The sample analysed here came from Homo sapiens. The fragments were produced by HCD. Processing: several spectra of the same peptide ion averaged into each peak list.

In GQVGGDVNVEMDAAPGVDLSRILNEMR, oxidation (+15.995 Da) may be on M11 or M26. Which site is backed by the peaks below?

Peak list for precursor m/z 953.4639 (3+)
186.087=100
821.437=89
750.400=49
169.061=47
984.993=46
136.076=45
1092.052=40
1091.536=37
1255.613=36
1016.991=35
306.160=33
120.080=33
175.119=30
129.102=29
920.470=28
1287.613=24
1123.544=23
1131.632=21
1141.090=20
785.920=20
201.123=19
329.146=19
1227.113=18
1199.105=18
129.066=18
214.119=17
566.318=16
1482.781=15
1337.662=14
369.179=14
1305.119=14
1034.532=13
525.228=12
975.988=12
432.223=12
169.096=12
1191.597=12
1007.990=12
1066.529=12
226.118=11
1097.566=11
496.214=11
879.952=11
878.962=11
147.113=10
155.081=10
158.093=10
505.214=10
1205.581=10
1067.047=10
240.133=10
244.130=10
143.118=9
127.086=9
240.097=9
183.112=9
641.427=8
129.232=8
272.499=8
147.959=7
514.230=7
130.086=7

So it is M11: GQVGGDVNVEM(ox)DAAPGVDLSRILNEMR. Looking at y(2) at 306.160, y(13)²⁺ at 750.400 and y(15)²⁺ at 821.437, the match is with M11, not with M26.

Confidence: secure
Peak assignments: 186.087 [b(2)] | 821.437 [y(15)²⁺] | 750.400 [y(13)²⁺] | 169.061 [b(2)-NH3] | 984.993 [y(18)-CH4SO²⁺] | 1092.052 [y(20)-CH4SO²⁺ M+1] | 1091.536 [y(20)-CH4SO²⁺] | 1255.613 [y(24)-CH4SO²⁺] | 1016.991 [y(18)²⁺] | 306.160 [y(2)] | 175.119 [y(1)] | 1287.613 [y(24)²⁺] | 1123.544 [y(20)²⁺] | 1131.632 [y(9)] | 785.920 [y(14)²⁺] | 201.123 [LS internal] | 329.146 [DVN internal] | 214.119 [VN internal] | 566.318 [y(9)²⁺] | 1482.781 [y(13)-NH3] | 369.179 [PGVD internal] | 1034.532 [y(19)-CH4SO²⁺] | 169.096 [AP internal] | 1007.990 [y(18)-H2O²⁺] | 1066.529 [y(19)²⁺] | 226.118 [APG internal] | 496.214 [b(6)-H2O] | 878.962 [y(16)²⁺] | 155.081 [PG internal] | 158.093 [a(2)] | 1067.047 [y(19)²⁺ M+1] | 240.133 [AAP internal] | 127.086 [PG-CO internal] | 183.112 [LS-H2O internal] | 514.230 [b(6)]